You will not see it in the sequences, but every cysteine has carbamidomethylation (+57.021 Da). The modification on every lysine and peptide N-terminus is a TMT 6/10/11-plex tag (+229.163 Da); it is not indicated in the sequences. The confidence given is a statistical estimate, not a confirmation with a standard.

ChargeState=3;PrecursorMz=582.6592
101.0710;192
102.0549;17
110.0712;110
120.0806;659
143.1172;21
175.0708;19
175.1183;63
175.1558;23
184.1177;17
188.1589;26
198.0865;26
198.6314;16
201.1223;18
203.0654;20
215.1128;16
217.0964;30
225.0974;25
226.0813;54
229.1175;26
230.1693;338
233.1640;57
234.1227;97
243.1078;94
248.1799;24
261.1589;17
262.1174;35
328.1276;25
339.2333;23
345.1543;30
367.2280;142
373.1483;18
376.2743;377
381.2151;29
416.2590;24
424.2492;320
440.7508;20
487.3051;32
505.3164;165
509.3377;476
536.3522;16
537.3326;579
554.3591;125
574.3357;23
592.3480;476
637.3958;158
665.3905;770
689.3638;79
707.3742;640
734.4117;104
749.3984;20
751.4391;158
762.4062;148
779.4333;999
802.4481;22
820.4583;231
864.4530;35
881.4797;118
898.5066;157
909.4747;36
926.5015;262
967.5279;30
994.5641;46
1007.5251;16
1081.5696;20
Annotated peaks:
101.0710	imm(Q)
102.0549	imm(E)
110.0712	imm(H)
120.0806	imm(F)
175.0708	internal DS-CO
184.1177	b1++
201.1223	internal LD-CO
203.0654	internal DS
215.1128	internal QN-CO
229.1175	internal LD
230.1693	intact tag
233.1640	internal FL-CO
234.1227	internal NF-CO
243.1078	internal QN
261.1589	internal FL
262.1174	internal NF
339.2333	a1
367.2280	b1
376.2743	y1
381.2151	b5-H2O++
424.2492	b2
487.3051	y2-H2O
505.3164	y2
509.3377	a3
537.3326	b3
574.3357	y3-H2O
592.3480	y3
637.3958	a4
665.3905	b4
689.3638	y4-H2O
707.3742	y4
751.4391	a5
762.4062	b5-NH3
779.4333	b5
802.4481	y5-H2O
820.4583	y5
898.5066	a6
909.4747	b6-NH3
926.5015	b6
967.5279	y6
1081.5696	y7
Assignment: HGIQNFLDSEK
Match confidence: almost certain, 99%
Mods: only the fixed ones | Elemental formula: C72[13C]8H126N18[15N]2O23 | Theoretical neutral mass: 1744.9514 Da | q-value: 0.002 | Protein: Glutamate dehydrogenase (NEMVEDRAFT_v1g243194, A7S6F3) | Residues whose order the peaks leave open: none

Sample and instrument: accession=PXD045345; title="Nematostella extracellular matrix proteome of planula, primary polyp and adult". Sample: Nematostella vectensis. Recorded for this sample: material: decellularized mesoglea (extracellular matrix). Cleavage enzyme: trypsin. Spectra were acquired on Q Exactive.